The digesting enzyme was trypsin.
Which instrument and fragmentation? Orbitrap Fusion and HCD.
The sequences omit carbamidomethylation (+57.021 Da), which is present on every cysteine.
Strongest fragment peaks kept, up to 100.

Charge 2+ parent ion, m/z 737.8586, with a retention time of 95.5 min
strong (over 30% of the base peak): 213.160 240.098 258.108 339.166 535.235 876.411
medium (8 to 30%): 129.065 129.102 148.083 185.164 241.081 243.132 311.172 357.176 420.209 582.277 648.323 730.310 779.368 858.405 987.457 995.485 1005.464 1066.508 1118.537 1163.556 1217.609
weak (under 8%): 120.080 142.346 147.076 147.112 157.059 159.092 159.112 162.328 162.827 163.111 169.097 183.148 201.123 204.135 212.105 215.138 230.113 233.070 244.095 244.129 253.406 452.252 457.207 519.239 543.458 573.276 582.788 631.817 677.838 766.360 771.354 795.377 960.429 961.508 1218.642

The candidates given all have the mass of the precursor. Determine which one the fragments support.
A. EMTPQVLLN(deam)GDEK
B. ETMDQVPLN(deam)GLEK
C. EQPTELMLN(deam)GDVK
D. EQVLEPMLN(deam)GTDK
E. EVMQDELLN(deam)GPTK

Candidate D, EQVLEPMLN(deam)GTDK. Tally of matched b and y ions: 1 for A, 1 for B, 3 for C, 11 for D and 1 for E.

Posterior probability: 99%
Peak annotations: 147.112 y1, 420.209 y4, 535.235 y5, 648.323 y6, 779.368 y7, 876.411 y8, 1005.464 y9, 1118.537 y10, 1217.609 y11, 258.108 b2, 357.176 b3, 129.102 y1-H2O, 244.129 y2-H2O, 858.405 y8-H2O, 240.098 b2-H2O, 241.081 b2-NH3, 339.166 b3-H2O, 452.252 b4-H2O, 582.277 b5-NH3, 230.113 a2, 185.164 VL-CO internal, 213.160 VL internal, 215.138 LE-CO internal, 243.132 LE internal